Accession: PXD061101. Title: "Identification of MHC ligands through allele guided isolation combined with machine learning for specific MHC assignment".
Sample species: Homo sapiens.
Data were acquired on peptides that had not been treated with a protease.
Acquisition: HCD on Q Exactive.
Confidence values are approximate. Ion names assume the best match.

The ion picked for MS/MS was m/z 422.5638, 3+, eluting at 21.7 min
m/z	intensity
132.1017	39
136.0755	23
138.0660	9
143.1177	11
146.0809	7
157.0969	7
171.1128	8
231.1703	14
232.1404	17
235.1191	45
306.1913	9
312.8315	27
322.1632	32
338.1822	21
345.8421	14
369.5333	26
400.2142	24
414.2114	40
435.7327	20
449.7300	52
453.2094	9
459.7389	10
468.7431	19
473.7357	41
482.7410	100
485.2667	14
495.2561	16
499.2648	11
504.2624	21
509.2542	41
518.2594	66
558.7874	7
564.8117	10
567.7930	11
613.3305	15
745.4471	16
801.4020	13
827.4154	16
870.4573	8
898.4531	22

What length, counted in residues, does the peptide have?
A total of 11 residues.

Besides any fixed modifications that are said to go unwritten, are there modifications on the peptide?
Negative.

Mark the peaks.
* 132.10 = y1 +L
* 231.17 = y2 +V
* 564.81 = y10²⁺
* 235.12 = b2 +HP
* 827.42 = b7
* 414.21 = b7²⁺
* 482.74 = b8²⁺ +H
* 518.26 = b9²⁺ +A
* 567.79 = b10²⁺ +V
* 473.74 = b8-H2O²⁺
* 509.25 = b9-H2O²⁺
* 558.79 = b10-H2O²⁺
* 143.12 = internal-AV-CO
* 171.11 = internal-AV
* 136.08 = imm(Y)

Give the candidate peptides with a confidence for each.
HPSVSRYHAVL - 99%

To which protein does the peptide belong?
Kanadaptin (SLC4A1AP, Q9BWU0), residues 149 to 159.

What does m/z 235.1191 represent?
m/z 235.1191 is due to b2, that is, the first 2 residues (HP), charge 1+.

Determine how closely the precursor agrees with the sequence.
The m/z should be 422.5632 in theory, so the error is +1.5 ppm.

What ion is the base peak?
Identity of m/z 482.7410: b8²⁺ - the first 8 residues (HPSVSRYH), charge 2+.